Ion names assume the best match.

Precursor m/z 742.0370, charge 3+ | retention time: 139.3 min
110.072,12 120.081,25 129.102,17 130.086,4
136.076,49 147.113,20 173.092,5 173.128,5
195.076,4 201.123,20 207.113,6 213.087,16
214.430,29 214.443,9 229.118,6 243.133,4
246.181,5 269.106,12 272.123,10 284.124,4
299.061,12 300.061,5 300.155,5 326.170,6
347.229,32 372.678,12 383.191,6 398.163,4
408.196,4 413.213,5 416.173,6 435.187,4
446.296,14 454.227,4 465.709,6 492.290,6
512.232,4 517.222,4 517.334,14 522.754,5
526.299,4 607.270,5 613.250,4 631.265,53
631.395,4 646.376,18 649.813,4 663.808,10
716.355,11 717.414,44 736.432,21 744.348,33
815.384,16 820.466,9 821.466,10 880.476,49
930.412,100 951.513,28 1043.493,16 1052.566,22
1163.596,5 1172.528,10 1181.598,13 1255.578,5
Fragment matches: 147.11 -> y1 +K | 246.18 -> y2 +V | 347.23 -> y3 +T | 446.30 -> y4 +V | 517.33 -> y5 +A | 646.38 -> y6 +E | 717.41 -> y7 +A | 880.48 -> y8 +Y | 951.51 -> y9 +A | 1052.57 -> y10 +T | 1181.60 -> y11 +E | 269.11 -> b2 +HM | 416.17 -> b3 +F | 517.22 -> b4 +T | 631.27 -> b5 +N | 744.35 -> b6 +L | 372.68 -> b6++ | 815.38 -> b7 +A | 408.20 -> b7++ | 930.41 -> b8 +D | 465.71 -> b8++ | 1043.49 -> b9 +I | 1172.53 -> b10 +E | 129.10 -> y1-H2O | 130.09 -> y1-NH3 | 1163.60 -> y11-H2O | 398.16 -> b3-H2O | 613.25 -> b5-H2O | 1255.58 -> b11-H2O | 663.81 -> b12-H2O++ | 716.36 -> a6 | 173.09 -> internal TA | 173.13 -> internal VT-CO | 201.12 -> internal VT | 229.12 -> internal DI | 243.13 -> internal IE | 272.12 -> internal AEA | 300.16 -> internal LAD | 435.19 -> internal AYAE | 110.07 -> imm. H | 120.08 -> imm. F | 136.08 -> imm. Y
Candidate: HMFTNLADIETAYAEAVTVK, probability 0.99
Modifications: none
Elemental formula: C99H154N24O32S
Calculated monoisotopic mass: 2223.0882 Da
Error: +0.4 ppm
Matched intensity: 80%
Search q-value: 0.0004
Stretches of unproven order: H1-M2

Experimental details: Protein digestion was performed with trypsin.